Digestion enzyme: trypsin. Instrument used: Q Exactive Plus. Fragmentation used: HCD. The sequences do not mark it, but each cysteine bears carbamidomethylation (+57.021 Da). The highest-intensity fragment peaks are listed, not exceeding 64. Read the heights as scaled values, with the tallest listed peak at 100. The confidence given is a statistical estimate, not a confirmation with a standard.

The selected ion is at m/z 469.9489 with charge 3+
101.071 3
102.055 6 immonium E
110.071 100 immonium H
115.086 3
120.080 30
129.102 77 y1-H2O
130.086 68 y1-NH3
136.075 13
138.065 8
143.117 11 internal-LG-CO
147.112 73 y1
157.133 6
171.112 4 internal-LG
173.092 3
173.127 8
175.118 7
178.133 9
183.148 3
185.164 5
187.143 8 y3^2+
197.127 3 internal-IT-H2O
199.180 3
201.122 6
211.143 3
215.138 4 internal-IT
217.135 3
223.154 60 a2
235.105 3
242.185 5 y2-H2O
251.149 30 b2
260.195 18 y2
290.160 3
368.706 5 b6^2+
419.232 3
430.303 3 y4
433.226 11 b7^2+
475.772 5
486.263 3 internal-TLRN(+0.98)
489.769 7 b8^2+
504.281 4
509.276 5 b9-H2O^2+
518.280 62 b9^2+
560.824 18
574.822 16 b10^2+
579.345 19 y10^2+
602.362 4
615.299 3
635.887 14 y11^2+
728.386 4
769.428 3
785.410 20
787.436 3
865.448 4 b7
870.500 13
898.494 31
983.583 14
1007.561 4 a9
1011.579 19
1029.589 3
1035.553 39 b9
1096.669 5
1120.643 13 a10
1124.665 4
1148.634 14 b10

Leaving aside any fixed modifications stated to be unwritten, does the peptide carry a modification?
Yes, the following: deamidation on N6.

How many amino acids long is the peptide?
The peptide is 12 residues long.

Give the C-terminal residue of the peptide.
Lysine, i.e. K.

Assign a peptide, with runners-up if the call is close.
- HITLRN(+0.98)ELGLLK	probable

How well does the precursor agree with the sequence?
The theoretical value, m/z 469.9488, yields a relative error of +0.2 ppm.

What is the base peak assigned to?
m/z 110.071 is immonium H: the immonium ion of histidine.

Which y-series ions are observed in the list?
y1, y2, y3, y4, y10 and y11.

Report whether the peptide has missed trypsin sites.
The peptide has 1, after R5.